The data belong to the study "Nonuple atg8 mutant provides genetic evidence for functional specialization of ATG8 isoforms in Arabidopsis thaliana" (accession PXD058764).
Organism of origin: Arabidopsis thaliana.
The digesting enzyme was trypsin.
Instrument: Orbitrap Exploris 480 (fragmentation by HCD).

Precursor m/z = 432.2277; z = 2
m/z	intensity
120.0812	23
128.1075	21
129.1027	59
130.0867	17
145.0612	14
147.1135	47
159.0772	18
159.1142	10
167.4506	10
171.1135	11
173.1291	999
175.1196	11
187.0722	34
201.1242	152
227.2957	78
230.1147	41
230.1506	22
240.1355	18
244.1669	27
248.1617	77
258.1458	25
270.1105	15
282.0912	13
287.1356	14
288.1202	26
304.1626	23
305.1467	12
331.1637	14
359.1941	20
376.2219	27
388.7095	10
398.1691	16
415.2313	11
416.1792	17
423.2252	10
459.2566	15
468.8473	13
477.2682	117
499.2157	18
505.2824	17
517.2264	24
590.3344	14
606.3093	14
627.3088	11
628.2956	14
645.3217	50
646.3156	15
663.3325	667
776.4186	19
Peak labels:
129.1027	y(1)-H2O
130.0867	y(1)-NH3
147.1135	y(1)
159.0772	internal-GE-CO
171.1135	internal-LG
173.1291	a(2)
187.0722	internal-GE
201.1242	b(2)
230.1147	internal-TQ
230.1506	a(3)
240.1355	b(3)-H2O
248.1617	y(2)
258.1458	b(3)
270.1105	internal-GET-H2O
288.1202	internal-GET
331.1637	internal-TQT
359.1941	y(3)-NH3
376.2219	y(3)
388.7095	y(7)²⁺
416.1792	internal-GETQ
423.2252	prec-H2O²⁺
459.2566	y(4)-H2O
477.2682	y(4)
606.3093	y(5)
645.3217	y(6)-H2O
663.3325	y(6)
776.4186	y(7)
Peptide call: SLGETQTK - 99%
Mods: none
Molecular formula: C35H62N10O15
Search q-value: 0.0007
Precursor neutral mass: 862.441 Da